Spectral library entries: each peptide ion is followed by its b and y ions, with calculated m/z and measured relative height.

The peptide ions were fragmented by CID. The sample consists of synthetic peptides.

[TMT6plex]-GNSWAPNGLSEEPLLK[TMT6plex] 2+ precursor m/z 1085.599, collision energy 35
376.276(19) y1
401.235(6) b2
488.267(18) b3
489.360(17) y2
602.444(3) y3
674.346(54) b4
699.497(80) y4
713.411(2) y11(2+)
745.383(81) b5
828.539(18) y5
842.436(1) b6
956.479(12) b7
957.582(14) y6
1013.500(9) b8
1044.614(33) y7
1126.584(21) b9
1157.698(5) y8
1213.616(7) b10
1214.719(16) y9
1328.762(4) y10
1342.659(17) b11
1425.815(100) y11
1471.702(43) b12
1496.852(23) y12
1568.754(1) b13
1681.838(8) b14
1682.932(9) y13
1769.964(2) y14
1794.922(13) b15

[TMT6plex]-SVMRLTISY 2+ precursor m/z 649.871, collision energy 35
269.113(18) y2
317.202(12) b1
352.210(24) b4(2+)
408.752(3) b5(2+)
416.271(18) b2
442.239(26) y7(2+)
459.276(29) b6(2+)
515.818(32) b7(2+)
547.311(18) b3
559.334(100) b8(2+)
703.412(6) b4
752.430(6) y6
883.471(21) y7
917.544(9) b6
982.539(18) y8
1030.628(9) b7
1117.660(3) b8

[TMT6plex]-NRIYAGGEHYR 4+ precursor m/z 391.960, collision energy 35
175.119(9) y1
221.107(6) y5(3+)
238.124(47) y3(2+)
250.661(13) b2(2+)
263.793(4) y7(3+)
307.203(3) b3(2+)
318.147(2) y8(3+)
331.156(5) y5(2+)
338.182(73) y2
344.213(11) b1
355.842(2) y9(3+)
359.667(16) y6(2+)
395.186(8) y7(2+)
407.876(2) y10(3+)
409.886(37) b9(3+)
424.253(9) b5(2+)
452.764(25) b6(2+)
464.240(7) b10(3+)
475.241(28) y3
476.717(17) y8(2+)
481.274(82) b7(2+)
500.314(1) b2
533.259(5) y9(2+)
545.796(100) b8(2+)
604.284(2) y4
614.325(8) b9(2+)
661.305(1) y5
718.327(4) y6
789.364(3) y7

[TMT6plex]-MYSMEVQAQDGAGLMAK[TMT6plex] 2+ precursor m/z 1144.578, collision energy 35
361.211(4) b1
376.276(9) y1
447.313(9) y2
496.276(2) y8(2+)
524.274(8) b2
578.353(15) y3
611.306(10) b3
691.437(5) y4
709.387(1) y12(2+)
742.347(9) b4
748.459(17) y5
819.496(7) y6
871.389(45) b5
876.517(100) y7
964.476(1) y16(2+)
970.458(37) b6
991.544(20) y8
1098.516(33) b7
1119.603(13) y9
1169.553(17) b8
1190.640(19) y10
1297.612(10) b9
1318.699(20) y11
1412.639(58) b10
1417.767(13) y12
1469.660(4) b11
1540.697(10) b12
1546.810(7) y13
1597.719(3) b13
1677.850(4) y14
1710.803(7) b14
1764.882(5) y15
1841.843(5) b15
1912.880(5) b16
1927.946(4) y16

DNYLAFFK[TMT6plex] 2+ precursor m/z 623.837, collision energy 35
230.077(9) b2
376.276(53) y1
393.140(26) b3
506.225(23) b4
509.302(8) y6(2+)
523.344(100) y2
566.324(1) y7(2+)
577.262(49) b5
670.413(95) y3
724.330(37) b6
741.450(65) y4
854.534(36) y5
871.398(15) b7
1017.597(2) y6